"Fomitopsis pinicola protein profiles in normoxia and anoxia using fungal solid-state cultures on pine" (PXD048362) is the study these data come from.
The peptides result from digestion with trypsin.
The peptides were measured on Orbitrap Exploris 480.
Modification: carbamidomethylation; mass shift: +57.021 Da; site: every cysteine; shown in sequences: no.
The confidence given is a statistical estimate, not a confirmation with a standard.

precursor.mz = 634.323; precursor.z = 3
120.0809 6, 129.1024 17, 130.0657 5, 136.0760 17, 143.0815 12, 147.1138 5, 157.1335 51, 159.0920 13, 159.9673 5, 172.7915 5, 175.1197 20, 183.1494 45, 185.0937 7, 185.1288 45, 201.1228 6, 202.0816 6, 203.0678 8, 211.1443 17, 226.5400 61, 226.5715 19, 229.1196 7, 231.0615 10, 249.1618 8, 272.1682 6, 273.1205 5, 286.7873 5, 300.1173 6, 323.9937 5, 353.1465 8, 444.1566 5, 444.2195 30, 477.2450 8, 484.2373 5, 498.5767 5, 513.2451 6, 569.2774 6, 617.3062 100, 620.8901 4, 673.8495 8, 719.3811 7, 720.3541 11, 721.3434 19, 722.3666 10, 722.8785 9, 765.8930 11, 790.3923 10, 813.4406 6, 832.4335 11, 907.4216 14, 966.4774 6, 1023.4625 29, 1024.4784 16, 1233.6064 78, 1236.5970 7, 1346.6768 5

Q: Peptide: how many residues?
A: Peptide length = 18 residues.

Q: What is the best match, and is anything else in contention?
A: {"IAADSPIPIGCSFKPGDR": "near certain"}

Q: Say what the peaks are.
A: y1 +R at 175.1197 | y4 +PGD at 444.2195 | y6 +FK at 719.3811 | y9 +GCS at 1023.4625 | y11 +PI at 1233.6064 | y11 2+ at 617.3062 | y12 +I at 1346.6768 | y12 2+ at 673.8495 | y13 2+ +P at 722.3666 | y14 2+ +S at 765.8930 | b2 +IA at 185.1288 | y2-NH3 at 273.1205 | a2 at 157.1335 | internal AA at 143.0815 | internal PI-CO at 183.1494 | internal SP at 185.0937 | internal DS at 203.0678 | internal PI at 211.1443 | internal DSP at 300.1173 | imm F at 120.0809

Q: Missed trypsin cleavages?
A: No site was missed.

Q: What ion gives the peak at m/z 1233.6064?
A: That peak, m/z 1233.6064, is y11: the last 11 residues (PIGCSFKPGDR), charge 1+.